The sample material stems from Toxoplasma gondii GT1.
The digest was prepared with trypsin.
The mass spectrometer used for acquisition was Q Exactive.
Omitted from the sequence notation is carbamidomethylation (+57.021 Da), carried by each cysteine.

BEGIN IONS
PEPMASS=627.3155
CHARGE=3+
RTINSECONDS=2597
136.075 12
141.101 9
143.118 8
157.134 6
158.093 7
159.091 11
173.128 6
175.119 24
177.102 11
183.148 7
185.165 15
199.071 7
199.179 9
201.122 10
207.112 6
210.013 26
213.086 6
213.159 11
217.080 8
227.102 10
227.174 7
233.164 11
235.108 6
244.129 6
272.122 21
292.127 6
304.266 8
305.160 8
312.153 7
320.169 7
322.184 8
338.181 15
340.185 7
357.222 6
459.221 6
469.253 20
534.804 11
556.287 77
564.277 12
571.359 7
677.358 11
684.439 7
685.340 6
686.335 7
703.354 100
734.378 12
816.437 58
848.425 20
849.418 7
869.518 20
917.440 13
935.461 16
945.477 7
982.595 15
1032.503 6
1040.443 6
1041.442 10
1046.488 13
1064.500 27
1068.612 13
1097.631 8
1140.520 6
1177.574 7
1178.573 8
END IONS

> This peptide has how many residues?
It has 16 residues.

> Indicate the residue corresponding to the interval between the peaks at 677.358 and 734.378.
The residue matching the gap of 57.020 is glycine (G), residue mass 57.021.

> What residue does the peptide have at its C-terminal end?
Arginine (R)

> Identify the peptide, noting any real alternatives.
VTHPEIGNSELFSFFR
P(correct): 99%

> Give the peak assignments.
703.354 y5 | 556.287 y4 | 816.437 y6 | 1064.500 b10 | 175.119 y1 | 469.253 y3 | 848.425 b8 | 935.461 b9 | 338.181 b3 | 1046.488 b10-H2O | 917.440 b9-H2O | 734.378 b7 | 564.277 b5 | 677.358 b6 | 227.102 PE internal | 201.122 b2 | 322.184 y2 | 305.160 y2-NH3 | 1178.573 b11 M+1 | 217.080 SE internal | 340.185 PEI internal | 320.169 b3-H2O | 1177.574 b11 | 199.071 SE-H2O internal | 945.477 y7 | 158.093 y1-NH3 | 686.335 y5-NH3 | 1032.503 y8 | 207.112 FS-CO internal | 685.340 y5-H2O | 173.128 a2 | 235.108 FS internal | 459.221 b9-H2O^2

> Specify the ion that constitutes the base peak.
Peak m/z 703.354 -> y5: the last 5 residues (FSFFR), charge 1+.